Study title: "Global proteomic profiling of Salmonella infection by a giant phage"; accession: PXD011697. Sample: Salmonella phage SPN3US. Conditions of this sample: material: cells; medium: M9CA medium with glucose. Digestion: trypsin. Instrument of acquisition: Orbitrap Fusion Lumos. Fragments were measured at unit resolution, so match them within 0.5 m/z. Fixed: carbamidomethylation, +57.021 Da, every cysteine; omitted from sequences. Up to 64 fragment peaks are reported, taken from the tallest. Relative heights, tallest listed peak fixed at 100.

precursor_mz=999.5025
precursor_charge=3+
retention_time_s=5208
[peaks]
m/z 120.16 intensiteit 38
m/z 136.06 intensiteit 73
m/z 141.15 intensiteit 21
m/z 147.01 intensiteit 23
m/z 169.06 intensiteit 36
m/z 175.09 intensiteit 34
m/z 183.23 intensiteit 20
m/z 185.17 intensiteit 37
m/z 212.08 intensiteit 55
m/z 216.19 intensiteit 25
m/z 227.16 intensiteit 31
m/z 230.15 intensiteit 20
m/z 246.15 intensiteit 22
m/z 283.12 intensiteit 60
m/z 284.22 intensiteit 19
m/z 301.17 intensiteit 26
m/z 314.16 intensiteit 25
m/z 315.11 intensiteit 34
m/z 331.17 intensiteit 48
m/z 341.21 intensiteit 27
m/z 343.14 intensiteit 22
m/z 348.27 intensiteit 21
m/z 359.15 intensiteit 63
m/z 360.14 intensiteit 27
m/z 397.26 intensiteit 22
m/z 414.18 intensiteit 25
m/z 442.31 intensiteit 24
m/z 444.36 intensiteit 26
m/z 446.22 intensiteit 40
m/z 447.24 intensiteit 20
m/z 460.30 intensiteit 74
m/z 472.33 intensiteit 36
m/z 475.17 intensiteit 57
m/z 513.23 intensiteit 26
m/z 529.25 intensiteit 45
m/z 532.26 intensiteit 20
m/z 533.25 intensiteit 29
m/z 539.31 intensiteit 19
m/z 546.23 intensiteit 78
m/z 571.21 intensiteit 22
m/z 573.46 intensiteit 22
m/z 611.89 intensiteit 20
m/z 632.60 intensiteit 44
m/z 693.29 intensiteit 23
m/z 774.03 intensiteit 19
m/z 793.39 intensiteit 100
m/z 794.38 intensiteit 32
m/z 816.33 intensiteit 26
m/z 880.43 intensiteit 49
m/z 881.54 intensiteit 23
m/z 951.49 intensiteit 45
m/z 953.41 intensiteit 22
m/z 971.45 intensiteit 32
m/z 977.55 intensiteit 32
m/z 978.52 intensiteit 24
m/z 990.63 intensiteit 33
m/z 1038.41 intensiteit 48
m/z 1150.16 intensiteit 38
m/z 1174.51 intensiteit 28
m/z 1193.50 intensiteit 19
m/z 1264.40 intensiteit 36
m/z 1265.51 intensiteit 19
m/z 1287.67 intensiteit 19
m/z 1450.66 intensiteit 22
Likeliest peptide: (+26.02)-GGAFIGLNPIHALYPANPESASPYSPSSR
Assignment confidence: 0.90
Modifications: an acetaldehyde adduct on the N-terminus | Monoisotopic mass: 2995.4828 Da | Explained intensity: 45% | Backbone bonds with an ion: 16 of 28 | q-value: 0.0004 | Precursor neutral mass: 2995.486 Da
Annotated peaks: 175.09 is y(1), 446.22 is y(4), 533.25 is y(5), 793.39 is y(7), 397.26 is y(7)²⁺, 880.43 is y(8), 951.49 is y(9), 1038.41 is y(10), 1264.40 is y(12), 774.03 is y(15)²⁺, 141.15 is b(2), 212.08 is b(3), 359.15 is b(4), 472.33 is b(5), 529.25 is b(6), 1174.51 is b(12), 1287.67 is b(13), 1450.66 is b(14), 341.21 is b(4)-H2O, 331.17 is y(3)-H2O or a(4), 120.16 is imm. F, 136.06 is imm. Y, 794.38 is y(7) isotope, 881.54 is y(8) isotope, 1265.51 is y(12) isotope